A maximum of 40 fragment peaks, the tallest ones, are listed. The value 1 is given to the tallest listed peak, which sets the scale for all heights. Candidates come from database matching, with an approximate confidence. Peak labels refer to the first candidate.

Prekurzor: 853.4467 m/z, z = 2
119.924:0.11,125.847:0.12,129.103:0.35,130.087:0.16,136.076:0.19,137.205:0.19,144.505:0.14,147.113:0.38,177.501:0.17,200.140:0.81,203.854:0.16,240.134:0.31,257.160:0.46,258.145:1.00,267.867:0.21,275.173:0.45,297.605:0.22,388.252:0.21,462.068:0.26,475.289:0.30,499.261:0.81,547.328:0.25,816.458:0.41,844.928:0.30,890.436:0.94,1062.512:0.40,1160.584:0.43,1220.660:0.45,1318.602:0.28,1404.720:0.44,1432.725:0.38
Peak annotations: y1+ = 147.113; y2+ = 275.173; y3+ = 388.252; y4+ = 475.289; y8+ = 816.458; b4+ = 499.261; b7+ = 890.436; b10+ = 1160.584; y1-H2O+ = 129.103; y1-NH3+ = 130.087; y2-H2O+ = 257.160; y2-NH3+ = 258.145; y13-H2O+ = 1432.725; precursor-NH3++ = 844.928; immonium Y = 136.076
Suggested sequence: RVQDLYDNGVASLQK (0.99)
Elemental formula: C73H120N22O25
Monoisotopic mass: 1704.8795 Da
Precursor error: -0.4 ppm
Explained intensity: 60%
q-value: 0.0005
From protein: 36 kDa antigen (HP_1488, P94851)
Residues: 135-149
Protein's organism: Helicobacter pylori
Neutral mass: 1704.879 Da
Residues whose order the peaks leave open: R1-D4, L5-D7, N8-V10

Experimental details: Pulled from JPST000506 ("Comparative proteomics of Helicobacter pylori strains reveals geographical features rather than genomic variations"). Sample conditions: organism: Helicobacter pylori. The sample was digested using trypsin.